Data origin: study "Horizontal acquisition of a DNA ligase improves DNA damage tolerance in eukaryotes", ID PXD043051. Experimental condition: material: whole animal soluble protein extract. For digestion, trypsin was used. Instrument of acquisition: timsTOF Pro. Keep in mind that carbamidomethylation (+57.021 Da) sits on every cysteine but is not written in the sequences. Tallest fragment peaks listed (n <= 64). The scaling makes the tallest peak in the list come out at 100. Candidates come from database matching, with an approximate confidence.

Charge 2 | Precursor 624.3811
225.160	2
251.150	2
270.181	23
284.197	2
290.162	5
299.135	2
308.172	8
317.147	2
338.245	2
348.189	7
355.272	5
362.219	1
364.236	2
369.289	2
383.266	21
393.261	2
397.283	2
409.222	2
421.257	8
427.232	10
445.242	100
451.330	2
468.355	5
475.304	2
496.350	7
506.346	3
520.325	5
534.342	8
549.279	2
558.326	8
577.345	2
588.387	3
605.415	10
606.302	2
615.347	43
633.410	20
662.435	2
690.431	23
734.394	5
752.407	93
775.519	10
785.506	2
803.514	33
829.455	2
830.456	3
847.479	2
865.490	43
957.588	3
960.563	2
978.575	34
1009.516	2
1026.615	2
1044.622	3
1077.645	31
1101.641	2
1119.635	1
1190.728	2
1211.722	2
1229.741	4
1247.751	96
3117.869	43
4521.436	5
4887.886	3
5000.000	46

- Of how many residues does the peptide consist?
  Residues: 13.

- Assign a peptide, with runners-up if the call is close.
  GIVLLHGIPGSGK
Certainty: 0.98
Competing matches: none

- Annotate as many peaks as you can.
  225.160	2 unknown
251.150	2 int(LH)
270.181	23 b3
284.197	2 unknown
290.162	5 unknown
299.135	2 int(PGSG)
308.172	8 int(LHG)
317.147	2 unknown
338.245	2 unknown
348.189	7 y4
355.272	5 a4
362.219	1 unknown
364.236	2 int(LLH)
369.289	2 unknown
383.266	21 b4
393.261	2 unknown
397.283	2 unknown
409.222	2 unknown
421.257	8 int(LLHG)
427.232	10 y5-H2O
445.242	100 y5
451.330	2 unknown
468.355	5 a5
475.304	2 unknown
496.350	7 b5
506.346	3 unknown
520.325	5 unknown
534.342	8 unknown
549.279	2 unknown
558.326	8 y6
577.345	2 unknown
588.387	3 unknown
605.415	10 a6
606.302	2 unknown
615.347	43 y7
633.410	20 b6
662.435	2 a7
690.431	23 b7
734.394	5 y8-H2O
752.407	93 y8
775.519	10 a8
785.506	2 b8-H2O
803.514	33 b8
829.455	2 unknown
830.456	3 unknown
847.479	2 y9-H2O
865.490	43 y9
957.588	3 b10
960.563	2 y10-H2O
978.575	34 y10
1009.516	2 unknown
1026.615	2 b11-H2O
1044.622	3 b11
1077.645	31 y11
1101.641	2 b12
1119.635	1 unknown
1190.728	2 y12
1211.722	2 unknown
1229.741	4 unknown
1247.751	96 prec
3117.869	43 unknown
4521.436	5 unknown
4887.886	3 unknown
5000.000	46 unknown

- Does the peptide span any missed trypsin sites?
  No.

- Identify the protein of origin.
  ATPase AAA-type core domain-containing protein (EDS130_LOCUS12962, A0A813WZ24, Adineta ricciae), residues 229 to 241 (other genes whose proteins hold it: 49).

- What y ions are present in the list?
  y4, y5, y6, y7, y8, y9, y10, y11 and y12.

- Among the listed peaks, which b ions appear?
  b3, b4, b5, b6, b7, b8, b10, b11 and b12.